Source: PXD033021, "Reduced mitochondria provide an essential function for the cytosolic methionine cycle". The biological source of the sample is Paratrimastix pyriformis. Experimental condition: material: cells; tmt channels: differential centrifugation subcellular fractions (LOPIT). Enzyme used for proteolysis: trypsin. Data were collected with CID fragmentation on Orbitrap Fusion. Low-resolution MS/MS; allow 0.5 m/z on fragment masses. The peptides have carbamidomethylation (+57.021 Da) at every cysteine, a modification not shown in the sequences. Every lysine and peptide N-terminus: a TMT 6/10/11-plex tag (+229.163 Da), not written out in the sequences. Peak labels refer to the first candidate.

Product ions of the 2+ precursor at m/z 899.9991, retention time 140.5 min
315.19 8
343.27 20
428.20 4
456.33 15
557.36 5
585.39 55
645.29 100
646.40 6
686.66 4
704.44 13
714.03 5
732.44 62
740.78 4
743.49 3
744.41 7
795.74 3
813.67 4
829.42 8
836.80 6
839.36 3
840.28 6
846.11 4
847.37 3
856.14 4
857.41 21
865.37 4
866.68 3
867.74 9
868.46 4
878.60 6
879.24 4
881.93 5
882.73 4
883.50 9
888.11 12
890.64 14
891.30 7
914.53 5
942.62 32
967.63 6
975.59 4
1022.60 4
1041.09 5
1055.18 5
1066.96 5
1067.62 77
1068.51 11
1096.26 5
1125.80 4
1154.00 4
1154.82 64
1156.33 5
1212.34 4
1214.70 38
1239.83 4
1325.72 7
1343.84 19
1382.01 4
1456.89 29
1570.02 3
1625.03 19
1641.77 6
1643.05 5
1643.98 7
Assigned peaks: y7+ 645.29, y9+ 857.41, y11+ 1067.62, y12+ 1214.70, y13+ 1343.84, y14+ 1456.89, b1+ 343.27, b2+ 456.33, b3+ 585.39, b4+ 732.44, b5+ 829.42, b6+ 942.62, b8+ 1154.82, b14+ 1625.03, y8-NH3+ 743.49, y9-H2O+ 839.36, y13-H2O+ 1325.72, a1+ 315.19, a3+ 557.36, a4+ 704.44, a6+ 914.53, y7+ isotope 646.40, y11+ isotope 1068.51
Top hit: LIEFPIPDGAVAGDR - 99%
PTMs: only the fixed ones
Elemental formula: C79[13C]4H132N19[15N]O24
Calculated mass: 1797.9828 Da
Precursor mass error: +0.5 ppm
Precursor neutral mass: 1797.984 Da
Residues the ladder does not order: P7-D8, G9-D14